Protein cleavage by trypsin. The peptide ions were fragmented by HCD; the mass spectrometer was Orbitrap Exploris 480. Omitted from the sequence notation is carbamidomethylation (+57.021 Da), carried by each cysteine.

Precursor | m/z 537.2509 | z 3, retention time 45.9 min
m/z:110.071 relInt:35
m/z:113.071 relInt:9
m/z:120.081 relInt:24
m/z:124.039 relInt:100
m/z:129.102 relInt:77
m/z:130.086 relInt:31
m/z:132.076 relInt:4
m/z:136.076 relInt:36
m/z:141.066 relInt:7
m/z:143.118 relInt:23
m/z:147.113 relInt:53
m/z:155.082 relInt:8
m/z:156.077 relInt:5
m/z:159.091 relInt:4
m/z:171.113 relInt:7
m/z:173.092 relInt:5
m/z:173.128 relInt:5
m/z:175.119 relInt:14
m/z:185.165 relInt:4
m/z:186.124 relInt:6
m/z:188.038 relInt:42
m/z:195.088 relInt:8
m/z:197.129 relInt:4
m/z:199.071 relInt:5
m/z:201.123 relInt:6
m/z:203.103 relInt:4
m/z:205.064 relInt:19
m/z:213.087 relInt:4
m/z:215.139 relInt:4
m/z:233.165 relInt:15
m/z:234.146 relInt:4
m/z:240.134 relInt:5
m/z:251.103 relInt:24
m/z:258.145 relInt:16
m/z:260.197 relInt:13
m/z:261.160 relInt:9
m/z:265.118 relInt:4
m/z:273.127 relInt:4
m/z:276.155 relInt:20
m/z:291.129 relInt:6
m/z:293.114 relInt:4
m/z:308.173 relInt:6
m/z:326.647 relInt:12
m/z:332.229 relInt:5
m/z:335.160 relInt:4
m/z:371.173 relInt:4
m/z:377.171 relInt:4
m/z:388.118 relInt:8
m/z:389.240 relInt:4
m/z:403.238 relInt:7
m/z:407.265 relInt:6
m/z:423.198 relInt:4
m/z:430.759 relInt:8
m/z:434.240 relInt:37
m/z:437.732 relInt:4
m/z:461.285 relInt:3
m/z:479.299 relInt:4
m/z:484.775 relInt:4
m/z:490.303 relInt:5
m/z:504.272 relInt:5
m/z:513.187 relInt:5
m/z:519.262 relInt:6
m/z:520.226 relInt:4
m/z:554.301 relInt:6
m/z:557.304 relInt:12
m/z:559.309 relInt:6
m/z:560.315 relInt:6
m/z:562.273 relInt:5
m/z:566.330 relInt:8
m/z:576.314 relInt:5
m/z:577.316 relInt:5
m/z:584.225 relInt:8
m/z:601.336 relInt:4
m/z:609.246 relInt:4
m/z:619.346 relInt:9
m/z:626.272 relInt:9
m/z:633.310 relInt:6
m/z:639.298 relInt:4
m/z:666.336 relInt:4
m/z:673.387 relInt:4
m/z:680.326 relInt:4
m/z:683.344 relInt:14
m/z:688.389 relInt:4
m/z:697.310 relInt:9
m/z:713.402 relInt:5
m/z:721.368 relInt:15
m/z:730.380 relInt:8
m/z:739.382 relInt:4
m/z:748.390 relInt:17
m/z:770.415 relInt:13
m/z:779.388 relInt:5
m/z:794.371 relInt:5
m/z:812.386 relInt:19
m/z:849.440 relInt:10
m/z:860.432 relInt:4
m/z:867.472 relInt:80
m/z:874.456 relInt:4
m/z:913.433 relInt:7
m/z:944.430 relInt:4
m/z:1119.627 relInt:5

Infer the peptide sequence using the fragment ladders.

Precursor (3+) at m/z 537.2509: neutral mass 1608.731 Da.

y ions read from the C-terminal end; the starting point is water plus a proton (19.018):
y1 147.113: +128.095 = K
y2 260.197: +113.084 = L/I
y3 407.265: +147.068 = F
y4 554.301: +147.036 = M(+15.99)
y5 683.344: +129.043 = E
y6 812.386: +129.042 = E
y7 913.433: +101.047 = T
MH+ minus the last y ion: 696.31 = a stretch that the mass alone does not identify

b series | from N-terminus | start H+ (1.007):
b2 171.113: +170.106 = perhaps A + V, or G + L/I (order unknown)
b3 308.173: +137.060 = H
b(n) 626.272: +318.099 = a stretch that the mass alone does not identify
b(n) 697.310: +71.038 = A

Sequence with mass gaps: {170.106}H{318.099}ATEEM(ox)FLK. Leu and Ile weigh the same, so both are written L.

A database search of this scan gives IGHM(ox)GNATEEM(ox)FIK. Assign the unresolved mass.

- IG: calculated 170.106, observed 170.106
- M(ox)GN: calculated 318.100, observed 318.099
Calculated mass 1608.728 Da; observed 1608.731 Da.

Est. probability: 99%
Peaks accounted for: 110.071: immonium H | 120.081: immonium F | 129.102: y1-H2O | 130.086: y1-NH3 | 143.118: a2 | 147.113: y1 | 171.113: b2 | 260.197: y2 | 308.173: b3 | 407.265: y3 | 490.303: y4-CH4SO | 554.301: y4 | 562.273: b6-CH4SO | 609.246: b6-NH3 | 619.346: y5-CH4SO | 626.272: b6 | 633.310: b7-CH4SO | 683.344: y5 | 697.310: b7 | 748.390: y6-CH4SO | 794.371: y6-H2O | 812.386: y6 | 849.440: y7-CH4SO | 913.433: y7